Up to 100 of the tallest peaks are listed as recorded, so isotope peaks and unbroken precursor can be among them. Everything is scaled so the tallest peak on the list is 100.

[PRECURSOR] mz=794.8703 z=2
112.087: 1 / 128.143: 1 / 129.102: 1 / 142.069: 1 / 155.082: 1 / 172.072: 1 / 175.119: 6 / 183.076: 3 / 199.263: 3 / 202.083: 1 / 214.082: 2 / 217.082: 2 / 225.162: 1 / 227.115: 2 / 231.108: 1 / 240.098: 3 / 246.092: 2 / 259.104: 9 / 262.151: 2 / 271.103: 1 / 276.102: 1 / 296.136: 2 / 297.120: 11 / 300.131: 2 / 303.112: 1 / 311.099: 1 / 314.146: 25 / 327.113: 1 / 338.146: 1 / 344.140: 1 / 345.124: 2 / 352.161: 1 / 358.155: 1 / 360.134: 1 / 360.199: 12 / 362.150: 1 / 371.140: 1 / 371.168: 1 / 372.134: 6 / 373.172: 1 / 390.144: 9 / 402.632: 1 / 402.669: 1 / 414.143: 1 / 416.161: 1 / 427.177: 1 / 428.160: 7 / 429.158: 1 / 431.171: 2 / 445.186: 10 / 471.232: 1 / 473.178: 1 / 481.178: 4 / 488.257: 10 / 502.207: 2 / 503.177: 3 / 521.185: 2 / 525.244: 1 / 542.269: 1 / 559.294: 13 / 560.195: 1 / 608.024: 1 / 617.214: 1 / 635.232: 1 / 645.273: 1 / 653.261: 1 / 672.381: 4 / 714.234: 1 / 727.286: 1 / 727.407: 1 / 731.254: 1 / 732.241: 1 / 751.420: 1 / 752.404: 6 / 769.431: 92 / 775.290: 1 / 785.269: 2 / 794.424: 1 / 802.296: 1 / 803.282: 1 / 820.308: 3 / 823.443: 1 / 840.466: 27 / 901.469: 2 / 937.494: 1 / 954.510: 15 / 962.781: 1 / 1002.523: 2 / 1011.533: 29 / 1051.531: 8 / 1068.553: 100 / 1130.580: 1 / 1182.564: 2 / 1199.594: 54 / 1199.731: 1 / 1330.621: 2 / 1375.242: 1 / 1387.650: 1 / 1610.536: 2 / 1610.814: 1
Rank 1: SGGGMMGGNAPLAQGQR, 0.99
Mods: none | Calculated monoisotopic mass: 1587.7246 Da | Explained intensity: 82% | Bond coverage: 13 of 16 | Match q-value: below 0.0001 | Measured neutral mass: 1587.726 Da
Annotation:
m/z 112.087: immonium R-NH3
m/z 172.072: GN internal
m/z 175.119: y1
m/z 202.083: b3
m/z 231.108: a4
m/z 246.092: GGM internal
m/z 259.104: b4
m/z 300.131: GGNA internal
m/z 303.112: GGGM internal
m/z 314.146: QGQ internal
m/z 360.134: MGGN internal
m/z 360.199: y3
m/z 362.150: a5
m/z 372.134: b5-H2O
m/z 390.144: b5
m/z 471.232: y4-NH3
m/z 488.257: y4
m/z 503.177: b6-H2O
m/z 521.185: b6
m/z 542.269: y5-NH3
m/z 559.294: y5
m/z 560.195: b7-H2O
m/z 617.214: b8-H2O
m/z 635.232: b8
m/z 672.381: y6
m/z 731.254: b9-H2O
m/z 732.241: b9-NH3
m/z 752.404: y7-NH3
m/z 769.431: y7
m/z 802.296: b10-H2O
m/z 803.282: b10-NH3
m/z 820.308: b10
m/z 823.443: y8-NH3
m/z 840.466: y8
m/z 954.510: y9
m/z 1011.533: y10
m/z 1051.531: y11-NH3
m/z 1068.553: y11
m/z 1182.564: y12-NH3
m/z 1199.594: y12
m/z 1387.650: y14

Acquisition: The sample material stems from Schistosoma mansoni. Conditions of this sample: material: esophageal fragment; time: adult, 45 days after mouse infection. The digestion used trypsin.